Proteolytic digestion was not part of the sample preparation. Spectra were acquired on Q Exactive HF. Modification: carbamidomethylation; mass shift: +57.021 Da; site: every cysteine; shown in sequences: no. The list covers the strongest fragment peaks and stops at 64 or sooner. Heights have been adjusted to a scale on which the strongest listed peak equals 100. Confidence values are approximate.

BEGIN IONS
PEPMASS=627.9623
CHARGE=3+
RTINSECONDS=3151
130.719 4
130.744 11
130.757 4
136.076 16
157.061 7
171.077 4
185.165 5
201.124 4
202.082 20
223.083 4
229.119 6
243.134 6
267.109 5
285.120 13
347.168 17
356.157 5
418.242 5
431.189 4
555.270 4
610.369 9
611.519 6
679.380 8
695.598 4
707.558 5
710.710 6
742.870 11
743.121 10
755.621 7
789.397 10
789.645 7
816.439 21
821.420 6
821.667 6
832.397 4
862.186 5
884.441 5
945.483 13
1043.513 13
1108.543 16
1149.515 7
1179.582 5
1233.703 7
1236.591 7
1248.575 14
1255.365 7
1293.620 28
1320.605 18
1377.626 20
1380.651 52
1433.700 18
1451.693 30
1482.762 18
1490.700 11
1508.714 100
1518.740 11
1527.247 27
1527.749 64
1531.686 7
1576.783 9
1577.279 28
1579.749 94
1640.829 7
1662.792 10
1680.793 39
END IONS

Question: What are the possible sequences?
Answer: NSTAGASGGAYEHRYVEL 99%

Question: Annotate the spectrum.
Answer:
| m/z | ion |
|---|---|
| 136.076 | imm Y |
| 201.124 | int(VE-CO) |
| 202.082 | b2 |
| 229.119 | int(VE) |
| 243.134 | y2-H2O |
| 267.109 | int(EH) |
| 285.120 | b3-H2O |
| 356.157 | b4-H2O |
| 431.189 | b5 |
| 679.380 | y5 |
| 816.439 | y6 |
| 832.397 | y16-NH3(2+) |
| 945.483 | y7 |
| 1108.543 | y8 |
| 1179.582 | y9 |
| 1236.591 | y10 |
| 1293.620 | y11 |
| 1380.651 | y12 |
| 1433.700 | y13-H2O |
| 1451.693 | y13 |
| 1490.700 | y14-H2O |
| 1508.714 | y14 |
| 1579.749 | y15 |
| 1662.792 | y16-H2O |
| 1680.793 | y16 |

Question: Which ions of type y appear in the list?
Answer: y5, y6, y7, y8, y9, y10, y11, y12, y13, y14, y15 and y16.

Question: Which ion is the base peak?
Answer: The ion y14 gives the peak at m/z 1508.714; it corresponds to the last 14 residues (GASGGAYEHRYVEL), charge 1+.

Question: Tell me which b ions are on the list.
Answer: b2 and b5.

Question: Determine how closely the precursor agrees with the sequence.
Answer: Since the calculated m/z is 627.9624, the error works out to -0.1 ppm.